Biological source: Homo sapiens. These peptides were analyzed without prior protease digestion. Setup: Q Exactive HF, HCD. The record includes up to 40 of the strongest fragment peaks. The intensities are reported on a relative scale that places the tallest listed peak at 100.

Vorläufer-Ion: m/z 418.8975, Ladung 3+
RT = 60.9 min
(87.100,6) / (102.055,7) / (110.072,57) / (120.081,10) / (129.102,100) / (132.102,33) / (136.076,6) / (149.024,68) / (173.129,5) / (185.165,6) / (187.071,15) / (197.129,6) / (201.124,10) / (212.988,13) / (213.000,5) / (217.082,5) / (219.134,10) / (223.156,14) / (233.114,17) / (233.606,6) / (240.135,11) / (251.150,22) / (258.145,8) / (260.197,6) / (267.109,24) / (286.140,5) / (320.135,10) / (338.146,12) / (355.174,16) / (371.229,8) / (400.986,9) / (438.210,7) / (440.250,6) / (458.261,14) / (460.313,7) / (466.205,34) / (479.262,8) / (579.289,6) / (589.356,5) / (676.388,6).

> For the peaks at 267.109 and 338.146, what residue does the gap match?
The residue matching the gap of 71.037 is alanine (A), residue mass 71.037.

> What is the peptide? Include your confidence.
{"HEAQLSEKISL": 0.99}

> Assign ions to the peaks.
immonium E 102.055 | immonium H 110.072 | y1 132.102 | y2-18 201.124 | y2 219.134 | b4^2 233.606 | b2 267.109 | b3-18 320.135 | b3 338.146 | internal-EKI 371.229 | a4 438.210 | internal-LSEK 458.261 | y4 460.313 | b4 466.205 | b5 579.289 | y5 589.356 | y6 676.388

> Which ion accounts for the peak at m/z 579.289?
m/z 579.289 corresponds to b5, i.e. the first 5 residues (HEAQL), charge 1+.

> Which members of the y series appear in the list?
y1, y2, y4, y5 and y6.